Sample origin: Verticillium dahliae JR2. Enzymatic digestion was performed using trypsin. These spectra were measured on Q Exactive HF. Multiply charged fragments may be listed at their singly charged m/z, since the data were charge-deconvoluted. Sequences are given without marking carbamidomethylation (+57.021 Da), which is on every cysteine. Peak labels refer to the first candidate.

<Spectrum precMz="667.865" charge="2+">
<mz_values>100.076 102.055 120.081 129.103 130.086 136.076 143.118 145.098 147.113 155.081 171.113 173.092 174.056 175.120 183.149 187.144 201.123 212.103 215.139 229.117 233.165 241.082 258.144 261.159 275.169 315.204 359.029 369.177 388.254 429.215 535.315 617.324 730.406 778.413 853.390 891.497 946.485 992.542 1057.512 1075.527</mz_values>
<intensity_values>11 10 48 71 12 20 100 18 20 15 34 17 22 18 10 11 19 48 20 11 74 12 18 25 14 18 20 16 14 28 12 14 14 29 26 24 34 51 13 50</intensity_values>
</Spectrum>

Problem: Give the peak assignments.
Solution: y1 +K (147.113), y2 +Q (275.169), y3 +L (388.254), y4 +F (535.315), y6 +NE (778.413), y7 +L (891.497), y8 +T (992.542), b2 +AT (173.092), y1-H2O (129.103), y1-NH3 (130.086), y2-NH3 (258.144), b2-H2O (155.081), b3-H2O (212.103), a2 (145.098), E immonium (102.055), F immonium (120.081)

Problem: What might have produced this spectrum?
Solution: ATGLTLNEFLQK (confidence 0.90)

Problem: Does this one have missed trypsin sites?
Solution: There are none.